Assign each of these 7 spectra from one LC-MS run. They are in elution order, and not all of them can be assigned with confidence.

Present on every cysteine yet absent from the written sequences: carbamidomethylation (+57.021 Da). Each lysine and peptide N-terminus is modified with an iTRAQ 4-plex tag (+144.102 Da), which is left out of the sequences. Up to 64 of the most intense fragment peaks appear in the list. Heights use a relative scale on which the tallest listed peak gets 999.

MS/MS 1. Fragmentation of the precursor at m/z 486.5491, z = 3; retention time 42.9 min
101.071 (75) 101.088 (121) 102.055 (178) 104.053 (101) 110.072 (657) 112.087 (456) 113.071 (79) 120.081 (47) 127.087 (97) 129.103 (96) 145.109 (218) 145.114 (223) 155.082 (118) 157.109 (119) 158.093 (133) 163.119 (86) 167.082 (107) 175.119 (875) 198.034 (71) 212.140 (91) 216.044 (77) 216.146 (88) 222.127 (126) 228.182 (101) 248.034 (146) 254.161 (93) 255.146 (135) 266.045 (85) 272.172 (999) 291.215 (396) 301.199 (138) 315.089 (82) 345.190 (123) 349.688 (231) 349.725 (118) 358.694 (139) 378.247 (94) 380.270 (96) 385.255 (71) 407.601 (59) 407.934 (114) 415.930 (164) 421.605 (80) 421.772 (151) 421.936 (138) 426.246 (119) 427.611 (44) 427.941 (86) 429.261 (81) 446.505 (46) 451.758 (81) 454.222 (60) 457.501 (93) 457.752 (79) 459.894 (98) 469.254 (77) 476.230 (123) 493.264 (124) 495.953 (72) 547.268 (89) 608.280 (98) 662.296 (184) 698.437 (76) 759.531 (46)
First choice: AEMADSNRS(ph)PR, 95%; or AEMADS(ph)NRSPR, 5%
Too few site-determining ions to place the modification firmly.
Formula: C51[13C]3H93N19[15N]O23PS | Theoretical neutral mass: 1456.6252 Da | Matched intensity: 43%
Annotation (first sequence): 272.17 = y2 | 175.12 = y1 | 112.09 = imm. R-17 | 349.69 = y6-98^2+ | 145.11 = intact tag | 662.30 = b5 | 102.06 = imm. E | 255.15 = y2-17 | 158.09 = y1-17 | 476.23 = b3 | 345.19 = b2 | 157.11 = y1-18 | 104.05 = imm. M | 254.16 = y2-18 | 547.27 = b4 | 216.15 = b1

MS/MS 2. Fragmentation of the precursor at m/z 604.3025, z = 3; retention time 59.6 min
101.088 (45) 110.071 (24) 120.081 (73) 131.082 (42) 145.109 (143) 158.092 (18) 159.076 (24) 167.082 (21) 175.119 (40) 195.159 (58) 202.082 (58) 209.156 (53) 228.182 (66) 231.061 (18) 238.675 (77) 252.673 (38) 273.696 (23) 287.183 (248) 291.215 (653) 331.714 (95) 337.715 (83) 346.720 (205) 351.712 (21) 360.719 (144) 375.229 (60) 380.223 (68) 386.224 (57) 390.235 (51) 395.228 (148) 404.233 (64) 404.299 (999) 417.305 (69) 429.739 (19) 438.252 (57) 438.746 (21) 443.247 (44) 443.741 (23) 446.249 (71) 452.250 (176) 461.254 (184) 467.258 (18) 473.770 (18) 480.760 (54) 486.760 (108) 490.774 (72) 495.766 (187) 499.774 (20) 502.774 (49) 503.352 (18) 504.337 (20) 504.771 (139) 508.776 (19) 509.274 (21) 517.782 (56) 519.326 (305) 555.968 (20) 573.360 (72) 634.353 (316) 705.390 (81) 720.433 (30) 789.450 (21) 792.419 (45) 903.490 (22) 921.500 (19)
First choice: KSS(ph)FSNSADDIK, 98%
Formula: C66[13C]9H124N18[15N]3O28P | Theoretical neutral mass: 1809.8875 Da | Matched intensity: 63%
Annotation: 404.30 = y2 | 291.22 = y1 | 634.35 = y4 | 519.33 = y3 | 287.18 = b3-98^2+ | 461.25 = b6-98^2+ | 360.72 = b4-98^2+ | 145.11 = intact tag | 504.77 = b7-98^2+ | 705.39 = y5 | 120.08 = imm. F | 573.36 = b3-98 | 417.31 = b1 | 404.23 = b5-98^2+ | 202.08 = int(SN) | 209.16 = b1^2+ | 792.42 = y6 | 131.08 = int(SA-28) | 252.67 = b2^2+ | 720.43 = b4-98 | 159.08 = int(SA) | 504.34 = b2 | 921.50 = b6-98 | 231.06 = int(DD)

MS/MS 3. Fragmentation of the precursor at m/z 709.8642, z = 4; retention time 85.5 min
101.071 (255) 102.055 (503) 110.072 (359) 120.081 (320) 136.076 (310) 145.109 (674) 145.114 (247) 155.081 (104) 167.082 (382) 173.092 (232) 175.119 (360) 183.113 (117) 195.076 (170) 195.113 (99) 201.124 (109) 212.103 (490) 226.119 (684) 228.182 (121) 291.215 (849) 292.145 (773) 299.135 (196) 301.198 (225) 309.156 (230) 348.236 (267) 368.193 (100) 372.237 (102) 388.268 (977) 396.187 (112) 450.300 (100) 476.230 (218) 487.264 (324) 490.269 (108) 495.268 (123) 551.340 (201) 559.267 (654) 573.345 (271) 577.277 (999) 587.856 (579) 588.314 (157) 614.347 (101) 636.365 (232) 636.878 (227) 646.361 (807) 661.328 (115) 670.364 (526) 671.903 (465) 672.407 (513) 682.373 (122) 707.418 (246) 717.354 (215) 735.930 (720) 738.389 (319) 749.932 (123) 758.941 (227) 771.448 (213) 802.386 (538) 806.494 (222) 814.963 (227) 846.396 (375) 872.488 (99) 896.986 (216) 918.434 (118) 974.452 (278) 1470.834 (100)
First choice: M(ox)PSTPQPPNSAGAVS(ph)PTGIKNEK, 99%
Formula: C110[13C]9H199N31[15N]3O41PS | Theoretical neutral mass: 2835.4203 Da | Matched intensity: 46%
Annotation: 577.28 = b4 | 291.22 = y1 | 292.15 = b1 | 735.93 = y12-98^2+ | 145.11 = intact tag | 559.27 = b4-18 | 587.86 = y8^2+ | 802.39 = b6 | 672.41 = y10-98^2+ 13C | 102.06 = imm. E | 671.90 = y10-98^2+ | 738.39 = b6-64 | 101.07 = imm. Q | 707.42 = y11-98^2+ | 309.16 = int(PPN) | 814.96 = y14-98^2+ | 806.49 = y4 | 476.23 = b3 | 771.45 = y13-98^2+ | 299.14 = int(PNS) | 396.19 = int(PPNS)

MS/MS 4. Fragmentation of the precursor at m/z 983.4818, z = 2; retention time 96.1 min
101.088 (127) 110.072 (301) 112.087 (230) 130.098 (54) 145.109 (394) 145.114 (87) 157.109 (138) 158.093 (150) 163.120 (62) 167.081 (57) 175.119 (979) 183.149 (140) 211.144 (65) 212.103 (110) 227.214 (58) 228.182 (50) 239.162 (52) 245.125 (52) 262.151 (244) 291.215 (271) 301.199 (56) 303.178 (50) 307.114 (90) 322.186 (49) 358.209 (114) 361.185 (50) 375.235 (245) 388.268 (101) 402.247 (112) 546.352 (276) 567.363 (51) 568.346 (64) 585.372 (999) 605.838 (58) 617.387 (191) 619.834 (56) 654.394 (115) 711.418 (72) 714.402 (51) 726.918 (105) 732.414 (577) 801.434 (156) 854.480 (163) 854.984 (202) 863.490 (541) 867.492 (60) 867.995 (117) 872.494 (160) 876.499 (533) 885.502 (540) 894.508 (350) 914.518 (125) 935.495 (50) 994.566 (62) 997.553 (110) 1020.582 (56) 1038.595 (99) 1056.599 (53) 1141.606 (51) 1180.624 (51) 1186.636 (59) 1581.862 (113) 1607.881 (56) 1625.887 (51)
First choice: EKADS(ph)LTTS(ph)PILSR, 50%; or EKADSLTT(ph)S(ph)PILSR, 30%; or EKADSLT(ph)TS(ph)PILSR, 15%
Too few site-determining ions to place the modification firmly.
Annotation (first sequence): 585.37 = y5 | 175.12 = y1 | 732.41 = b4 | 145.11 = intact tag | 546.35 = b2 | 375.24 = y3 | 262.15 = y2 | 112.09 = imm. R-17 | 617.39 = b3 | 801.43 = b5-98 | 158.09 = y1-17 | 183.15 = int(PI-28) | 157.11 = y1-18 | 914.52 = b6-98 | 654.39 = y6-98 | 358.21 = y3-17 | 211.14 = int(PI) | 568.35 = y5-17 | 245.13 = y2-17 | 714.40 = b4-18 | 567.36 = y5-18

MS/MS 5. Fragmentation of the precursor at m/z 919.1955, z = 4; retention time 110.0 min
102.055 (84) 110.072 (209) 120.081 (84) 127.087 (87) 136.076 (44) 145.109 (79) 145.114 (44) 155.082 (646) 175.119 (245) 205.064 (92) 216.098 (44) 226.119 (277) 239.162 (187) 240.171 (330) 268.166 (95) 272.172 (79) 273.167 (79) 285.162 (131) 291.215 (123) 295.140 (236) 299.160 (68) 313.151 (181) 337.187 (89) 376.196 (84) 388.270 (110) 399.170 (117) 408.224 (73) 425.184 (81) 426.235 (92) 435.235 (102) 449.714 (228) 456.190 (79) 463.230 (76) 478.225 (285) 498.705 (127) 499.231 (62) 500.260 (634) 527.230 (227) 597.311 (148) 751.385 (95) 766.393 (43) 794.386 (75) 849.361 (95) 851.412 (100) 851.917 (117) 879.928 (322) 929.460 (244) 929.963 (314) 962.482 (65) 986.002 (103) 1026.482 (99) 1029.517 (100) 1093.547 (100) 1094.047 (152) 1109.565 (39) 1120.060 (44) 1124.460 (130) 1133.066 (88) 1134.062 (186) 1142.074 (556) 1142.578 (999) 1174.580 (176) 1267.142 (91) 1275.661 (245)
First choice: QSGT(ph)PPGM(ox)GAPGIPGASIVGGAGGREPSTTSGGGQLNR, 65%; or QS(ph)GTPPGM(ox)GAPGIPGASIVGGAGGREPSTTSGGGQLNR, 25%
Too few site-determining ions to place the modification firmly.
Annotation (first sequence): 1142.58 = y25^2+ 13C | 500.26 = b4-98 | 1142.07 = y25^2+ | 879.93 = y19^2+ | 929.96 = y20^2+ 13C | 226.12 = int(GAP) | 1275.66 = y28^2+ | 175.12 = y1 | 929.46 = y20^2+ | 527.23 = int(PPGM(ox)GA) | 313.15 = int(PGAS) | 1174.58 = y12 | 1094.05 = y24^2+ 13C | 597.31 = b5-98 | 1124.46 = b10 | 399.17 = int(PPGM(ox)) | 851.92 = y18^2+ 13C | 986.00 = y21^2+ | 1093.55 = y24^2+ | 851.41 = y18^2+ | 1029.52 = y22^2+ | 1026.48 = b10-98 | 751.39 = b7-98 | 268.17 = int(PGI) | 849.36 = b7 | 426.24 = int(PGASI) | 1267.14 = y28-17^2+ | 1133.07 = y25-18^2+ | 102.06 = imm. E | 145.11 = intact tag | 456.19 = int(PPGM(ox)G) | 273.17 = b1 | 216.10 = int(GAS)

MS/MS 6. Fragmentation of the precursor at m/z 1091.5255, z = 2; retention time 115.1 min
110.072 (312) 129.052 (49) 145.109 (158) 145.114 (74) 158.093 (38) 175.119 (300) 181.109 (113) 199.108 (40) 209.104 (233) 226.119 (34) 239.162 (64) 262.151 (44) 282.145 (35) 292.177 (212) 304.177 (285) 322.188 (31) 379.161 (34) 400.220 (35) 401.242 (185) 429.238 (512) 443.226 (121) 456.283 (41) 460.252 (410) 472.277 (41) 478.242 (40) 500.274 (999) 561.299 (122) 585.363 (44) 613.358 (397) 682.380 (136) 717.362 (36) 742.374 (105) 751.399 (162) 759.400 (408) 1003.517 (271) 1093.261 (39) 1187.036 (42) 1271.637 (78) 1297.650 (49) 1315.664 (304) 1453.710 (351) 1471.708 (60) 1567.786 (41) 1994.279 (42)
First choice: FHALSS(ph)PQSPFPTTPTSR, 85%; or FHALS(ph)SPQSPFPTTPTSR, 10%
Too few site-determining ions to place the modification firmly.
Formula: C92[13C]3H145N25[15N]O31P | Theoretical neutral mass: 2181.0378 Da | Matched intensity: 80%
Annotation (first sequence): 500.27 = b3 | 429.24 = b2 | 460.25 = y4 | 759.40 = y7 | 613.36 = b4 | 110.07 = imm. H | 1315.66 = y12 | 175.12 = y1 | 1003.52 = y9 | 209.10 = int(HA) | 292.18 = b1 | 401.24 = a2 | 145.11 = intact tag | 682.38 = b5-18 | 561.30 = y5 | 443.23 = y4-17 | 181.11 = int(HA-28) | 742.37 = y7-17 | 1471.71 = y14-98 | 1297.65 = y12-18 | 262.15 = y2 | 585.36 = a4 | 472.28 = a3 | 199.11 = int(PT) | 158.09 = y1-17 | 226.12 = int(PQ) | 322.19 = int(HAL)

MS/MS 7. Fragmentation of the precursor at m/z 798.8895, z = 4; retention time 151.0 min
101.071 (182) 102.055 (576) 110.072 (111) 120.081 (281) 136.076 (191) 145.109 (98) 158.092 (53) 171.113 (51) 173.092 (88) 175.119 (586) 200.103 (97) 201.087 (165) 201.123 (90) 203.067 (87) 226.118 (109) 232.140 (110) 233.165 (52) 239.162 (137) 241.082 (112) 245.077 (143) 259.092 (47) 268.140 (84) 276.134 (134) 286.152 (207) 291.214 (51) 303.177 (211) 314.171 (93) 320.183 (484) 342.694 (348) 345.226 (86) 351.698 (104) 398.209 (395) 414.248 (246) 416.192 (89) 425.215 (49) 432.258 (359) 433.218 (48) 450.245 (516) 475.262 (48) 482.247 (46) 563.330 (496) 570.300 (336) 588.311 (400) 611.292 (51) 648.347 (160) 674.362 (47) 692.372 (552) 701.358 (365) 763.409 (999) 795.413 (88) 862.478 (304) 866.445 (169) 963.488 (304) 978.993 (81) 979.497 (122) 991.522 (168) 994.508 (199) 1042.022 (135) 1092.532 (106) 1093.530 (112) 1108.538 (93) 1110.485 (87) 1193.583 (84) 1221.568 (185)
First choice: SLSSS(ph)PQAQPPRPAELSDEEVAELFQR, 70%; or SLSS(ph)SPQAQPPRPAELSDEEVAELFQR, 25%
Too few site-determining ions to place the modification firmly.
Annotation (first sequence): 763.41 = y6 | 175.12 = y1 | 102.06 = imm. E | 692.37 = y5 | 450.25 = y3 | 563.33 = y4 | 588.31 = b5-98 | 432.26 = b3 | 862.48 = y7 | 120.08 = imm. F | 414.25 = b3-18 | 303.18 = y2 | 286.15 = y2-17 | 101.07 = imm. Q | 991.52 = y8 | 201.09 = int(AE) | 648.35 = int(PPRPAE) | 245.08 = int(DE) | 1042.02 = y18^2+ | 276.13 = int(FQ) | 241.08 = int(EE-18) | 232.14 = b1 | 226.12 = int(PQ) | 145.11 = intact tag | 200.10 = int(QA) | 314.17 = int(AEL) | 201.12 = int(LS) | 173.09 = int(AE-28) | 203.07 = int(SD) | 1110.49 = b9 | 345.23 = b2 | 158.09 = y1-17 | 171.11 = int(VA) | 425.22 = int(PQAQ) | 433.22 = y3-17 | 674.36 = y5-18 | 259.09 = int(EE)

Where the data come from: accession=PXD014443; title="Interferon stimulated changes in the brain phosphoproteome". The biological material was derived from Mus musculus. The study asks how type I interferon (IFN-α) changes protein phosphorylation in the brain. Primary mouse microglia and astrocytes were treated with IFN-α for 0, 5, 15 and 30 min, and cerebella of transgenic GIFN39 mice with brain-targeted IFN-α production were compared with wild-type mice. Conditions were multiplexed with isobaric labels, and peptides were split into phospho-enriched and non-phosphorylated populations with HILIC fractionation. Experimental condition: material: primary astrocytes; extract: singly phosphorylated peptides; fraction: 2. Protease: trypsin. Acquired on Q Exactive.